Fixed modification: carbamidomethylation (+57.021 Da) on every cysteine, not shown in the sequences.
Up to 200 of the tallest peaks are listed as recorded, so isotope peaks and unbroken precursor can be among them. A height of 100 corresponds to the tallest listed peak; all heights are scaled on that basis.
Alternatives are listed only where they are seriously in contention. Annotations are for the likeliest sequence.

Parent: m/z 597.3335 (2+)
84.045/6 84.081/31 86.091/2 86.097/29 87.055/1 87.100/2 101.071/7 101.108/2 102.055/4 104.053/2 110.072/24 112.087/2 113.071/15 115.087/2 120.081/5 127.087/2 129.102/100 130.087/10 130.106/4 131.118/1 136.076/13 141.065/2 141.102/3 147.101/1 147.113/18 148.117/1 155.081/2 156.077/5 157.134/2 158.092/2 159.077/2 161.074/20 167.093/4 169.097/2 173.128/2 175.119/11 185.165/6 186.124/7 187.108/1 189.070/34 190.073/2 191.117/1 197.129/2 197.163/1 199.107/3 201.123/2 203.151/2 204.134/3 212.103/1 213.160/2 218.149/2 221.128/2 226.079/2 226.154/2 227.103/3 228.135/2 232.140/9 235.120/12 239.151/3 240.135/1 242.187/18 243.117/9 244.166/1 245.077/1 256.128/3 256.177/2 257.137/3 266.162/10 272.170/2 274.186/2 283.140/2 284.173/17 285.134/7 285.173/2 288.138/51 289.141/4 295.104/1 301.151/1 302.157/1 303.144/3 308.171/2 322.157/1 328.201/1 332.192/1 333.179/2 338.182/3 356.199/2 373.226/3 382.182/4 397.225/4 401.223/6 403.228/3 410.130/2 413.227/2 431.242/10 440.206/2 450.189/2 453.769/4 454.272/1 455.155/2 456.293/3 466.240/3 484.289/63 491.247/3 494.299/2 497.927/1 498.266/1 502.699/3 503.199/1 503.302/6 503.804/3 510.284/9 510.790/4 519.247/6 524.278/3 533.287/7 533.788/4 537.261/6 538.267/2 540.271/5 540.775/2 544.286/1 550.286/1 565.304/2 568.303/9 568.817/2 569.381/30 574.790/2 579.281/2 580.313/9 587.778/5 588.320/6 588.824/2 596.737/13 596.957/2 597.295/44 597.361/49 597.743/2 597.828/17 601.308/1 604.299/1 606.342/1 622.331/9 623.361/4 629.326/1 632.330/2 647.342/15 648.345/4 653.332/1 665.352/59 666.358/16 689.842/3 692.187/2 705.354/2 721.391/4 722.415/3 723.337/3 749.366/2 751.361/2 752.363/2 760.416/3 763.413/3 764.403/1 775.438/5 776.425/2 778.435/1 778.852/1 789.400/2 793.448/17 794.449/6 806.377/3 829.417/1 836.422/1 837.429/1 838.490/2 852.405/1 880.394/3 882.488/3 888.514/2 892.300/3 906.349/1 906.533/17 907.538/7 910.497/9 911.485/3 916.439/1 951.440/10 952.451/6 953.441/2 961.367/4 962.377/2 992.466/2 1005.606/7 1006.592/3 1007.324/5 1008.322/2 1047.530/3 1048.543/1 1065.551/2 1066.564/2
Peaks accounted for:
| m/z | ion |
|---|---|
| 147.113 | y1 +K |
| 284.173 | y2 +H |
| 431.242 | y3 +F |
| 568.303 | y4 +H |
| 665.352 | y5 +P |
| 333.179 | y5²⁺ |
| 793.448 | y6 +K |
| 397.225 | y6²⁺ |
| 906.533 | y7 +L |
| 453.769 | y7²⁺ |
| 1005.606 | y8 +V |
| 503.302 | y8²⁺ |
| 568.817 | y9²⁺ +M |
| 189.070 | b2 +GM |
| 288.138 | b3 +V |
| 401.223 | b4 +L |
| 910.497 | b8 |
| 524.278 | b9²⁺ +H |
| 129.102 | y1-H2O |
| 130.087 | y1-NH3 |
| 266.162 | y2-H2O |
| 413.227 | y3-H2O |
| 550.286 | y4-H2O |
| 776.425 | y6-NH3 |
| 161.074 | a2 |
| 373.226 | a4 |
| 510.284 | KPHF internal |
| 519.247 | PHFH internal |
| 84.081 | Imm-K-NH3 |
| 86.097 | Imm-L/I |
| 101.108 | Imm-K |
| 104.053 | Imm-M |
| 110.072 | Imm-H |
| 120.081 | Imm-F |
| 87.100 | Imm-L/I+i |
| 130.106 | y1-H2O+i |
| 148.117 | y1+i |
| 190.073 | b2+i |
| 289.141 | b3+i |
| 454.272 | y7²⁺+i |
| 503.804 | y8²⁺+i |
| 666.358 | y5+i |
| 794.449 | y6+i |
| 907.538 | y7+i |
Likeliest peptide: GMVLKPHFHK
Probability correct: 0.99
Other candidates: -
Chemical formula: C56H88N16O11S; Error: -1.2 ppm; Intensity explained: 46%; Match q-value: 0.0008; Protein: Large ribosomal subunit protein eL13 (RPL13, P26373); Protein positions: 7-16; Protein's organism: Homo sapiens; Observed mass: 1192.652 Da; Termini: one end was not made by the enzyme

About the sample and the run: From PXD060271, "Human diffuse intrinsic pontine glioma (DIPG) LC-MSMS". Sample: Homo sapiens. Conditions of this sample: material: cells; extract: anti-Flag immunoprecipitation. Peptides were generated by digestion with trypsin. Instrument: Q Exactive HF; fragmentation: HCD.